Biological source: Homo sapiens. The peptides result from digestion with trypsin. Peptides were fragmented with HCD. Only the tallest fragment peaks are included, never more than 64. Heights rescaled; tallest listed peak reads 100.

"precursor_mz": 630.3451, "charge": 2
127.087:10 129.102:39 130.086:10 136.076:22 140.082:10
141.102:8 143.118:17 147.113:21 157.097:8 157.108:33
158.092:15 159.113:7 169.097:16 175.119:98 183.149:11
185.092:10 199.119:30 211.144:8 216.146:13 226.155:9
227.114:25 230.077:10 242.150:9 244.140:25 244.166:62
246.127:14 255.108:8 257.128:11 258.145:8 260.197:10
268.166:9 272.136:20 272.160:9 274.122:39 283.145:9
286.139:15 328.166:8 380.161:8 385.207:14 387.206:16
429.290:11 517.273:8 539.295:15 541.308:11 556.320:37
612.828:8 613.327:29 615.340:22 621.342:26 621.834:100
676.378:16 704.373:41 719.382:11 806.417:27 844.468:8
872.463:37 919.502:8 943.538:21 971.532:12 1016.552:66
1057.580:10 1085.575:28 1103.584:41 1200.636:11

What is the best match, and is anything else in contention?
RSPLSYPAVNR (confidence 0.99)

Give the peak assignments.
136.076 is Y immonium, 141.102 is PA-CO internal, 157.097 is SP-CO internal, 157.108 is y1-H2O, 158.092 is y1-NH3, 169.097 is PA internal, 175.119 is y1, 183.149 is PL-CO internal, 185.092 is SP internal, 211.144 is PL internal, 216.146 is a2, 227.114 is b2-NH3, 244.140 is b2, 268.166 is PAV internal, 272.136 is y2-NH3, 385.207 is SPLS internal, 539.295 is y5-NH3, 541.308 is b5, 556.320 is y5, 621.342 is prec-H2O²⁺, 621.834 is prec-NH3²⁺, 676.378 is a6, 704.373 is b6, 719.382 is y6, 806.417 is y7, 844.468 is a8, 872.463 is b8, 919.502 is y8, 943.538 is a9, 971.532 is b9, 1016.552 is y9, 1057.580 is a10, 1085.575 is b10, 1103.584 is y10

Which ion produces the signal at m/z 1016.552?
Ion: y9. m/z: 1016.552. Corresponds to the last 9 residues (PLSYPAVNR), charge 1+.

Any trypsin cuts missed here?
Missed cleavage count: 1; located after R1.

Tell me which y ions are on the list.
y1, y5, y6, y7, y8, y9 and y10.

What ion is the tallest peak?
m/z 621.834 is due to prec-NH3²⁺, that is, the whole peptide after loss of ammonia.